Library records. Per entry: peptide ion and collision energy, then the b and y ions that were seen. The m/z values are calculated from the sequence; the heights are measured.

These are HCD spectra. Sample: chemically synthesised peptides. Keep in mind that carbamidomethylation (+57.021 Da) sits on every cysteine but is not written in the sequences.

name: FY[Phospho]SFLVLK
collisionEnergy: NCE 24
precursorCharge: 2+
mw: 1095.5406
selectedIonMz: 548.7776
data:
  - [147.1128, 52, "y1"]
  - [260.1969, 60, "y2"]
  - [359.2653, 25, "y3"]
  - [391.1053, 72, "b2"]
  - [472.3493, 13, "y4"]
  - [478.1374, 15, "b3"]
  - [619.4178, 12, "y5"]
  - [625.2058, 16, "b4"]
  - [706.4498, 100, "y6"]
  - [738.2899, 28, "b5"]
  - [837.3583, 33, "b6"]
  - [949.4794, 48, "y7"]

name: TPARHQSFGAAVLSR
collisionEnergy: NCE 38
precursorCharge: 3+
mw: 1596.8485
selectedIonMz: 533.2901
data:
  - [175.1190, 28, "y1"]
  - [199.1077, 6, "b2"]
  - [262.1510, 13, "y2"]
  - [270.1448, 2, "b3"]
  - [282.1561, 4, "b5^2+"]
  - [346.1854, 17, "b6^2+"]
  - [375.2350, 35, "y3"]
  - [389.7014, 23, "b7^2+"]
  - [426.2459, 16, "b4"]
  - [474.3035, 34, "y4"]
  - [491.7463, 13, "b9^2+"]
  - [527.2649, 7, "b10^2+"]
  - [545.3406, 49, "y5"]
  - [562.7834, 4, "b11^2+"]
  - [563.3049, 27, "b5"]
  - [586.8122, 4, "y11^2+"]
  - [616.3777, 27, "y6"]
  - [664.8627, 5, "y12^2+"]
  - [673.3992, 100, "y7"]
  - [691.3634, 7, "b6"]
  - [700.3813, 29, "y13^2+"]
  - [748.9077, 28, "y14^2+"]
  - [778.3954, 5, "b7"]
  - [820.4676, 33, "y8"]
  - [907.4996, 30, "y9"]
  - [925.4639, 2, "b8"]
  - [1035.5582, 5, "y10"]
  - [1172.6171, 4, "y11"]

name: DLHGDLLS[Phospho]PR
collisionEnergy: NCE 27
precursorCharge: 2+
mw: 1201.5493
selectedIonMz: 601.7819
data:
  - [175.1190, 4, "y1"]
  - [229.1183, 4, "b2"]
  - [272.1717, 100, "y2"]
  - [366.1772, 52, "b3"]
  - [423.1987, 8, "b4"]
  - [439.1701, 6, "y3"]
  - [487.7264, 79, "y8^2+"]
  - [538.2256, 14, "b5"]
  - [544.2684, 32, "y9^2+"]
  - [651.3097, 12, "b6"]
  - [665.3382, 5, "y5"]
  - [764.3937, 6, "b7"]
  - [780.3652, 5, "y6"]
  - [837.3866, 40, "y7"]
  - [974.4455, 6, "y8"]

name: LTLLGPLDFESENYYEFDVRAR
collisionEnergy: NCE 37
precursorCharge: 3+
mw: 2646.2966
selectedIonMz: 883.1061
data:
  - [175.1190, 35, "y1"]
  - [215.1390, 57, "b2"]
  - [246.1561, 19, "y2"]
  - [251.1664, 9, "y4^2+"]
  - [328.2231, 13, "b3"]
  - [382.2141, 4, "y6^2+"]
  - [402.2572, 6, "y3"]
  - [498.3286, 2, "b5"]
  - [501.3256, 100, "y4"]
  - [528.2671, 4, "y8^2+"]
  - [609.7988, 6, "y9^2+"]
  - [616.3525, 6, "y5"]
  - [666.8202, 15, "y10^2+"]
  - [731.3415, 6, "y11^2+"]
  - [763.4210, 12, "y6"]
  - [774.8575, 35, "y12^2+"]
  - [839.3788, 18, "y13^2+"]
  - [892.4636, 6, "y7"]
  - [912.9130, 81, "y14^2+"]
  - [970.4265, 35, "y15^2+"]
  - [1026.9685, 13, "y16^2+"]
  - [1055.5269, 8, "y8"]
  - [1075.4949, 35, "y17^2+"]
  - [1104.0056, 57, "y18^2+"]
  - [1160.5476, 20, "y19^2+"]
  - [1217.0897, 6, "y20^2+"]
  - [1218.5902, 5, "y9"]
  - [1267.6135, 2, "y21^2+"]
  - [1332.6332, 5, "y10"]
  - [1461.6757, 2, "y11"]
  - [1548.7078, 5, "y12"]
  - [1677.7504, 2, "y13"]

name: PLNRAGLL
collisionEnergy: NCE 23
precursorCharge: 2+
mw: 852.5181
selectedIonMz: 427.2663
data:
  - [132.1019, 50, "y1"]
  - [211.1441, 25, "b2"]
  - [245.1860, 15, "y2"]
  - [305.1770, 12, "b6^2+"]
  - [361.7190, 47, "b7^2+"]
  - [481.2881, 8, "b4"]
  - [529.3456, 5, "y5"]
  - [552.3253, 6, "b5"]
  - [609.3467, 22, "b6"]
  - [643.3886, 100, "y6"]
  - [722.4308, 39, "b7"]
  - [756.4727, 61, "y7"]

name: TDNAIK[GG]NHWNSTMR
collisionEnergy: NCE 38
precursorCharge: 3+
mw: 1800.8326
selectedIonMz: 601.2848
data:
  - [175.1190, 49, "y1"]
  - [217.0819, 51, "b2"]
  - [306.1594, 10, "y2"]
  - [331.1248, 23, "b3"]
  - [402.1619, 12, "b4"]
  - [407.2071, 13, "y3"]
  - [466.2138, 17, "y7^2+"]
  - [494.2391, 38, "y4"]
  - [515.2460, 34, "b5"]
  - [523.2352, 8, "y8^2+"]
  - [608.2820, 78, "y5"]
  - [644.3042, 74, "y9^2+"]
  - [700.8463, 31, "y10^2+"]
  - [736.3648, 15, "y11^2+"]
  - [793.3862, 7, "y12^2+"]
  - [794.3614, 100, "y6"]
  - [931.4203, 60, "y7"]
  - [1045.4633, 59, "y8"]
  - [1287.6011, 18, "y9"]

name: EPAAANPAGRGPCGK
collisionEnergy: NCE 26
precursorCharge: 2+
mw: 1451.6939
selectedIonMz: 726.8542
data:
  - [204.1343, 2, "y2"]
  - [227.1026, 2, "b2"]
  - [298.1397, 2, "b3"]
  - [369.1768, 3, "b4"]
  - [440.2140, 15, "b5"]
  - [450.2294, 2, "y9^2+"]
  - [461.2177, 3, "y4"]
  - [507.2509, 8, "y10^2+"]
  - [518.2391, 11, "y5"]
  - [542.7695, 10, "y11^2+"]
  - [554.2569, 30, "b6"]
  - [578.2880, 14, "y12^2+"]
  - [613.8066, 23, "y13^2+"]
  - [625.2908, 2, "b13^2+"]
  - [653.8015, 5, "b14^2+"]
  - [662.3329, 68, "y14^2+"]
  - [731.3617, 17, "y7"]
  - [899.4516, 100, "y9"]
  - [935.4694, 4, "b10"]
  - [992.4908, 3, "b11"]
  - [1013.4945, 41, "y10"]
  - [1084.5316, 23, "y11"]
  - [1155.5687, 8, "y12"]
  - [1226.6058, 4, "y13"]